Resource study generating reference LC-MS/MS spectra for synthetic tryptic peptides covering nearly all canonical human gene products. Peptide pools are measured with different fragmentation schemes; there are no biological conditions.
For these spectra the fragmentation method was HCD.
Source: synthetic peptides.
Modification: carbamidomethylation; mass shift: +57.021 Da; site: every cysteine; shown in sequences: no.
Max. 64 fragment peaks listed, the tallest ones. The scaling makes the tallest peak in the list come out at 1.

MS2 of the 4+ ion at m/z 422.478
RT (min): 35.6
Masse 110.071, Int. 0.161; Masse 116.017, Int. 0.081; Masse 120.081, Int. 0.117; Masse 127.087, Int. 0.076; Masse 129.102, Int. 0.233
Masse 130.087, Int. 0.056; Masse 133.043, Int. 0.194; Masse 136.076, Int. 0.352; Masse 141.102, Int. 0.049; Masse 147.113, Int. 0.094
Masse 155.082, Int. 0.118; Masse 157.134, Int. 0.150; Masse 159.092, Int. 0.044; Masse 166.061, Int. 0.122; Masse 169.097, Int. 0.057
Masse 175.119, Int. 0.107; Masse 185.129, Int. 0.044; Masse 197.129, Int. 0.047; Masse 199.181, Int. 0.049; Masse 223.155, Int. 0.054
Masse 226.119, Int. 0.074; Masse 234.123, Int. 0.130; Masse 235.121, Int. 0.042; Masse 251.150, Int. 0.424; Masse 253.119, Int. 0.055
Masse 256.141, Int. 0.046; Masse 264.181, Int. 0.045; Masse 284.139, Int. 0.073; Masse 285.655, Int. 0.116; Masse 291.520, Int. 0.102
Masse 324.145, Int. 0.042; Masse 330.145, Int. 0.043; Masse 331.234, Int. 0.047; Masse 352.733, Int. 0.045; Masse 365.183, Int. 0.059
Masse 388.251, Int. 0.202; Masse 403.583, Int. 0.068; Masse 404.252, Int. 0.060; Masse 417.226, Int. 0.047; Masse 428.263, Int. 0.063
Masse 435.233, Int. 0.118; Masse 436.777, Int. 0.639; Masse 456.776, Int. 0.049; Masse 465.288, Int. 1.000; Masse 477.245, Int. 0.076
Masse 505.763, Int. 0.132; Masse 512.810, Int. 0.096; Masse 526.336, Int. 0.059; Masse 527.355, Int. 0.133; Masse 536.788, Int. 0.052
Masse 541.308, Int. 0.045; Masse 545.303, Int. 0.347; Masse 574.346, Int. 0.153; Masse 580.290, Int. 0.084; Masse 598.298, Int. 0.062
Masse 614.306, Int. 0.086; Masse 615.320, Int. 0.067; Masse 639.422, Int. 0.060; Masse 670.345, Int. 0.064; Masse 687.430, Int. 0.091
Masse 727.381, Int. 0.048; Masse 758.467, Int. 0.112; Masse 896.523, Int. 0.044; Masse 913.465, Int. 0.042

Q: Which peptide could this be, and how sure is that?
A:
#1 IHPSYCGPAILRFR (confidence 0.99)

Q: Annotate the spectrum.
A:
110.071  Imm-H
120.081  Imm-F
127.087  internal GP-CO
133.043  Imm-C(cam)
136.076  Imm-Y
141.102  internal PA-CO
155.082  internal GP
157.134  internal AI-CO
169.097  internal PA
175.119  y1
185.129  internal AI
223.155  a2
226.119  internal GPA
235.121  internal HP
251.150  b2
291.520  y7^3
352.733  y5^2
388.251  y6^2
417.226  b4-H2O
428.263  y7-NH3^2
435.233  b4
436.777  y7^2
456.776  y8-NH3^2
465.288  y8^2
536.788  y9-NH3^2
545.303  y9^2
574.346  y4-NH3
580.290  b5-H2O
598.298  b5
670.345  y11^2
687.430  y5-NH3
758.467  y6-NH3

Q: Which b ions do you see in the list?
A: b2, b4 and b5.

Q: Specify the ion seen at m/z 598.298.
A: That peak, m/z 598.298, is b5: the first 5 residues (IHPSY), charge 1+.

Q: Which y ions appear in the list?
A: y1, y5, y6, y7, y8, y9 and y11.

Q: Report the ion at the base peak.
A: The identity of the m/z 465.288 peak is y8^2: the last 8 residues (GPAILRFR), charge 2+.